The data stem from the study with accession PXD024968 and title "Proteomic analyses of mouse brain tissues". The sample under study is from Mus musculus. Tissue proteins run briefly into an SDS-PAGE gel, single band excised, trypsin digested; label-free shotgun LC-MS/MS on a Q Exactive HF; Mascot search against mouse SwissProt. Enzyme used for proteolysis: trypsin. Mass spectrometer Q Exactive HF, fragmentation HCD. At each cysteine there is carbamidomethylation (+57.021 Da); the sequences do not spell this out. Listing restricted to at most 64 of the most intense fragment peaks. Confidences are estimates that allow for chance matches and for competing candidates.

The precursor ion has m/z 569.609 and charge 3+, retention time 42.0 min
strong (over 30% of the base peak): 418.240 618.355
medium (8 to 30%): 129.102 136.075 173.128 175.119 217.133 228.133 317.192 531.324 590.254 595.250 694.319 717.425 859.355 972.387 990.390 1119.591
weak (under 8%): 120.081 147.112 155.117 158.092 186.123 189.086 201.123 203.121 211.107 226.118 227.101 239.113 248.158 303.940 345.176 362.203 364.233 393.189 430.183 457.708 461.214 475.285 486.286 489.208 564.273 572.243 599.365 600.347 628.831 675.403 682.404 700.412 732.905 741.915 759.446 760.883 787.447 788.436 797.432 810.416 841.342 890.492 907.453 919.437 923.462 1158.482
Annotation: 175.119 (y1 +R), 317.192 (y3 +AA), 418.240 (y4 +T), 531.324 (y5 +I), 618.355 (y6 +S), 717.425 (y7 +V), 189.086 (b2 +TS), 489.208 (b4 +YH), 590.254 (b5 +T), 859.355 (b8 +PGD), 430.183 (b8++), 990.390 (b9 +M), 158.092 (y1-NH3), 600.347 (y6-H2O), 572.243 (b5-H2O), 841.342 (b8-H2O), 972.387 (b9-H2O), 1158.482 (b11-H2O), 461.214 (a4), 173.128 (int. SI-CO), 201.123 (int. SI), 239.113 (int. HT), 393.189 (int. HTPG), 136.075 (immonium Y)
Best candidate: TSYHTPGDMVSITAAR, near certain, 99%
Modified residues: none | Calculated monoisotopic mass: 1705.8094 Da | Explained intensity: 61% | Bond coverage: 10 of 15 | Source protein: Nebulin (Neb, A0A571BF58) | Protein positions: 1374-1389 | Species: Mus musculus | Precursor neutral mass: 1705.805 Da